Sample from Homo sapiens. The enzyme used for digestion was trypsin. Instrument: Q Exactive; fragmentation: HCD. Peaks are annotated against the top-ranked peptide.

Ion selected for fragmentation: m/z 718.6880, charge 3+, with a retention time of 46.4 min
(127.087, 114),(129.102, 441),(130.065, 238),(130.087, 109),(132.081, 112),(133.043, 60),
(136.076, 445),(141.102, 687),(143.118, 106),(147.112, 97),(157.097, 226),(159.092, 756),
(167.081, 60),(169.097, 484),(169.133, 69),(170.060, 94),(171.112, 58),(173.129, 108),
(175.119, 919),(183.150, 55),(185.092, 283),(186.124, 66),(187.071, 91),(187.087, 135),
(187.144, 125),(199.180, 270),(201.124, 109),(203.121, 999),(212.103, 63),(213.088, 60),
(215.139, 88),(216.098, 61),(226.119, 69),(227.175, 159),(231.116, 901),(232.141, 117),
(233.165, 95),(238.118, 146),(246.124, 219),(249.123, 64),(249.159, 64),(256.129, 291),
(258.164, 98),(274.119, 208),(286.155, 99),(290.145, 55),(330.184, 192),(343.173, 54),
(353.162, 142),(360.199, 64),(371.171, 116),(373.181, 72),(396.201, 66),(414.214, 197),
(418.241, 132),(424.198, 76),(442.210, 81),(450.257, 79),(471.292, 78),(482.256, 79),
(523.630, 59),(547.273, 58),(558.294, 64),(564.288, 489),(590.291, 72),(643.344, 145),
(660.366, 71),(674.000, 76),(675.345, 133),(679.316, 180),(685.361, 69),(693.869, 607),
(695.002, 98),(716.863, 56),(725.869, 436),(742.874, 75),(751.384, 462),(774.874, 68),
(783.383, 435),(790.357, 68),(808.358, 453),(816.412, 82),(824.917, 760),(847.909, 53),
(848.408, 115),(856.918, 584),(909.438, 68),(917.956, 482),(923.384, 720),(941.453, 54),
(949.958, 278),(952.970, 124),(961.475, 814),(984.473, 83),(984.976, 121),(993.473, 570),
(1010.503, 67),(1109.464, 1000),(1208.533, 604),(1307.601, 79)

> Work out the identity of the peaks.
* 175.119 = y1 +R
* 290.145 = y2 +D
* 418.241 = y3 +K
* 660.366 = y5 +LE
* 482.256 = y7++ +M(ox)R
* 590.291 = y9++ +SE
* 675.345 = y11++ +GL
* 725.869 = y12++ +T
* 783.383 = y13++ +D
* 856.918 = y14++ +F
* 949.958 = y15++ +W
* 993.473 = y16++ +S
* 695.002 = y17+++ +P
* 169.097 = b2 +AP
* 256.129 = b3 +S
* 442.210 = b4 +W
* 643.344 = y5-NH3
* 450.257 = y7-CH4SO++
* 558.294 = y9-CH4SO++
* 693.869 = y12-CH4SO++
* 716.863 = y12-H2O++
* 751.384 = y13-CH4SO++
* 774.874 = y13-NH3++
* 824.917 = y14-CH4SO++
* 847.909 = y14-H2O++
* 848.408 = y14-NH3++
* 917.956 = y15-CH4SO++
* 961.475 = y16-CH4SO++
* 984.473 = y16-H2O++
* 238.118 = b3-H2O
* 424.198 = b4-H2O
* 141.102 = a2
* 414.214 = a4
* 353.162 = int PSW-H2O
* 371.171 = int PSW
* 159.092 = imm W
* 984.976 = y16-H2O++ M+1

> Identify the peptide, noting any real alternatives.
APSWFDTGLSEM(ox)RLEKDR (confidence 0.99)